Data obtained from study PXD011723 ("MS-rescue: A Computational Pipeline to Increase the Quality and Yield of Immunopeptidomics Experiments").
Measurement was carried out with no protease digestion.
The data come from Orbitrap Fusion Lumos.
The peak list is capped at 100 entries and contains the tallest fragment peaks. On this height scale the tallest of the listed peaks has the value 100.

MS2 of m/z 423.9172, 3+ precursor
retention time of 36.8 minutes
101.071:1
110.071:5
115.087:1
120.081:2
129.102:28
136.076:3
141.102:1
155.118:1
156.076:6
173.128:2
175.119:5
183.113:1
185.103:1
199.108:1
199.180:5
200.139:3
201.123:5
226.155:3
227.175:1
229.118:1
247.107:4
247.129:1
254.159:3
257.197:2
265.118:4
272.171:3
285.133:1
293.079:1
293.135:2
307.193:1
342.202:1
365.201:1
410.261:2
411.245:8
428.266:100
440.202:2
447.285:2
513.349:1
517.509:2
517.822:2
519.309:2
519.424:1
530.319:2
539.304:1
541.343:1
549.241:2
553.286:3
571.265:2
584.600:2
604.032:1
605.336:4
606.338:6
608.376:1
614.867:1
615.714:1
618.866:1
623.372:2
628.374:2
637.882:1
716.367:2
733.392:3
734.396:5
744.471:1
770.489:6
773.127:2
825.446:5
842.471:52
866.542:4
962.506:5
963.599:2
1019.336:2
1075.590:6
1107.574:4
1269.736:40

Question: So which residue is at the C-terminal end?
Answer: Arginine (R).

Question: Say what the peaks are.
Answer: b4 (428.266), b8 (842.471), parent (1269.736), y3-NH3 (411.245), internal-IS (201.123), y1 (175.119), b8-NH3 (825.446), internal-PR (254.159), y3-H2O (410.261), internal-IS-CO (173.128), b6 (628.374), b5 (541.343), b10-H2O^2+ (539.304), a5 (513.349), internal-IS-H2O (183.113), y6^2+ (365.201)

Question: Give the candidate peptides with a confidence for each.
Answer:
1) RTIGISVDPRR | very likely, 85%
2) something else | long shot, 15%

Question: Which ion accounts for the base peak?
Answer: The annotation at m/z 428.266 is b4, which stands for the first 4 residues (RTIG), charge 1+.

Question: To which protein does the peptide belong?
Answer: Large ribosomal subunit protein eL13 (RPL13, P26373), residues 92 to 102.

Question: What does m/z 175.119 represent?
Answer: mz=175.119; ion=y1; description=the last residue (R), charge 1+

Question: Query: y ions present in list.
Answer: y1 and y6.